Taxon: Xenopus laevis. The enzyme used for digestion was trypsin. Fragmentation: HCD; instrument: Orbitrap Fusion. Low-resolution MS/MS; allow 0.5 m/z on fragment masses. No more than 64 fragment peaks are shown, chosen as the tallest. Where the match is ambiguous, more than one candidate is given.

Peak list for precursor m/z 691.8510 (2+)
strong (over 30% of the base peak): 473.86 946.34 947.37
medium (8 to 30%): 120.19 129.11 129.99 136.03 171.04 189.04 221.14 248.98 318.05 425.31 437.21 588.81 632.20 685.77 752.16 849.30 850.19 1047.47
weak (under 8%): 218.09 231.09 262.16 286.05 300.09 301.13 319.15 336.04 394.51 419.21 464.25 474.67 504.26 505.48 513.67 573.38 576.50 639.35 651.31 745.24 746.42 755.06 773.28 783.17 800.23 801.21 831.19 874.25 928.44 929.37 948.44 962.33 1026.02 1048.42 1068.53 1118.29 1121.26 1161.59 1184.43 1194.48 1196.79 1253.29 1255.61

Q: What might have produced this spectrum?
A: STFTPPTFGTQAK
Posterior probability: 99%
Alternative assignments: none in contention

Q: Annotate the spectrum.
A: y(2) at 218.09 | y(5) at 504.26 | y(6) at 651.31 | y(7) at 752.16 | y(8) at 849.30 | y(8)++ at 425.31 | y(9) at 946.34 | y(9)++ at 473.86 | y(10) at 1047.47 | y(11) at 1194.48 | b(2) at 189.04 | b(3) at 336.04 | b(4) at 437.21 | y(1)-H2O at 129.11 | y(9)-H2O at 928.44 | y(11)-H2O++ at 588.81 | b(2)-H2O at 171.04 | b(3)-H2O at 318.05 | b(4)-H2O at 419.21 | imm F at 120.19 | y(8) iso1 at 850.19 | y(9) iso1 at 947.37 | y(10) iso1 at 1048.42